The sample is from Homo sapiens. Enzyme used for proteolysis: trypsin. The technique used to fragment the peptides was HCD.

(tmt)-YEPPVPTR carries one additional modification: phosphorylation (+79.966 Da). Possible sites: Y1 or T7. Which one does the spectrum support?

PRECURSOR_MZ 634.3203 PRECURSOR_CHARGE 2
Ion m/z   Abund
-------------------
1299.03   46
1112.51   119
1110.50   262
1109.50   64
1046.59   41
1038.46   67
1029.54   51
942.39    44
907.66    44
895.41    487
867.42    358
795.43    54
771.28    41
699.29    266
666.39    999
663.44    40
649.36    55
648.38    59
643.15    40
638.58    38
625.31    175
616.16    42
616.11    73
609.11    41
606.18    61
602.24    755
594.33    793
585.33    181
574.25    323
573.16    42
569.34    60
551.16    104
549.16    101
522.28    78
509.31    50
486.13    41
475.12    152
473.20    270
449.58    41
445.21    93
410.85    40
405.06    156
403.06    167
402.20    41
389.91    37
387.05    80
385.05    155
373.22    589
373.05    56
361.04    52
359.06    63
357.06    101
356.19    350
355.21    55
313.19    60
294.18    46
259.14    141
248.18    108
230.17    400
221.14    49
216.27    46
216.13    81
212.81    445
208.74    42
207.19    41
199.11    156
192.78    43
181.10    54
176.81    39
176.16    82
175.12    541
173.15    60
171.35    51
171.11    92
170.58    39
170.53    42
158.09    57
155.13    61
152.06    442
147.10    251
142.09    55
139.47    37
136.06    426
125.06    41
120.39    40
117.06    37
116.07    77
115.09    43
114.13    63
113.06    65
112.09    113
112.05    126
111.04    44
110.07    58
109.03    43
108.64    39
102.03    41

Fits Y1, not T7: y3 at 373.22, b2 at 602.24 and y6 at 666.39. The modification sits at Y1, so the peptide is (tmt)-Y(ph)EPPVPTR.

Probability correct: 0.99
Assignments:
666.39,y6
602.24,b2
373.22,y3
175.12,y1
895.41,b5
230.17,intact tag
867.42,a5
356.19,y3-NH3
574.25,a2
473.20,b1
699.29,b3
585.33,p-H3PO4²⁺
625.31,p-H2O²⁺
199.11,int. PT
259.14,y2-NH3
112.09,immonium R-NH3
445.21,a1
171.11,int. PT-CO
569.34,y5
648.38,y6-H2O
158.09,y1-NH3
649.36,y6-NH3
355.21,y3-H2O
181.10,int. PT-H2O
795.43,y7
294.18,int. PPV